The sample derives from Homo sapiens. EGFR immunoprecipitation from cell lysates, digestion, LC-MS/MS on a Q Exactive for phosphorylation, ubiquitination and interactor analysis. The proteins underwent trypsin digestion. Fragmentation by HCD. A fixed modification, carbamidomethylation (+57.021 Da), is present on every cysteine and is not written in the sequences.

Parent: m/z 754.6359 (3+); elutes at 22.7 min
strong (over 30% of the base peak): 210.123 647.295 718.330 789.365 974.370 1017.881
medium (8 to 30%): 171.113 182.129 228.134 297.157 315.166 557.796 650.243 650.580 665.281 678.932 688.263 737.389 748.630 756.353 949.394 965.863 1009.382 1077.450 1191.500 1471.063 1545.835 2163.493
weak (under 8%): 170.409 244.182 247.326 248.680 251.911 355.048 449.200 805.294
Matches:
1. (ac)-GKSPSDCCHNQCAAGCTGPR: 90%
Calculated monoisotopic mass: 2260.8830 Da
Intensity explained: 71%
Cleavages seen: 8 of 19
Taxon: Homo sapiens
Neutral mass: 2260.886 Da
Labelled peaks: b2-H2O = 210.12; b2 = 228.13; b3-H2O = 297.16; b3 = 315.17; y6 = 647.30; y7 = 718.33; prec-H2O 3+ = 748.63; y8 = 789.37; y9 = 949.39; y17-NH3 2+ = 965.86; y17 2+ = 974.37; y18-NH3 2+ = 1009.38; y18 2+ = 1017.88; y10 = 1077.45; y11 = 1191.50